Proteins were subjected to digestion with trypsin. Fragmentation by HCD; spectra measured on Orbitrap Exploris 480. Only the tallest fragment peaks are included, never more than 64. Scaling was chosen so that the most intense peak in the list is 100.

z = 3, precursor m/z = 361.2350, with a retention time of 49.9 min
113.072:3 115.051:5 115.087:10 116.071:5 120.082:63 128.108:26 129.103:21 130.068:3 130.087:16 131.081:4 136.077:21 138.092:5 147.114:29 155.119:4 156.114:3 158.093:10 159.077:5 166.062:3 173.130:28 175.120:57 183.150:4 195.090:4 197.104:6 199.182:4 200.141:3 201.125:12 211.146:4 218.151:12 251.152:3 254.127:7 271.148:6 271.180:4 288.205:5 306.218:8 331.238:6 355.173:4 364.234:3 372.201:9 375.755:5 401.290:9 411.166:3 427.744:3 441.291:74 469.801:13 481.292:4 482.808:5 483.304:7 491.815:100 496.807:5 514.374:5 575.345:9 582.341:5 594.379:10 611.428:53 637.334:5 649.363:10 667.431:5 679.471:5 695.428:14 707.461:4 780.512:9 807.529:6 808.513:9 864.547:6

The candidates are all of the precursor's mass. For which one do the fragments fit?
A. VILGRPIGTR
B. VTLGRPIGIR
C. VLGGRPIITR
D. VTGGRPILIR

VTGGRPILIR, listed as D. Per candidate, the matched b and y ions number 2 for A, 5 for B, 3 for C and 9 for D.

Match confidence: 0.99
Peak identities:
mz,ion
115.05,int(GG)
131.08,int(TG-CO)
158.09,y1-NH3
159.08,int(TG)
173.13,a2
175.12,y1
183.15,int(PI-CO)
201.13,b2
211.15,int(PI)
271.18,y2-NH3
288.21,y2
306.22,y5++
372.20,int(TGGR)
375.76,y6-NH3++
401.29,y3
441.29,y8++
482.81,y9-H2O++
483.30,y9-NH3++
491.82,y9++
514.37,y4
611.43,y5
807.53,y7-NH3
864.55,y8-NH3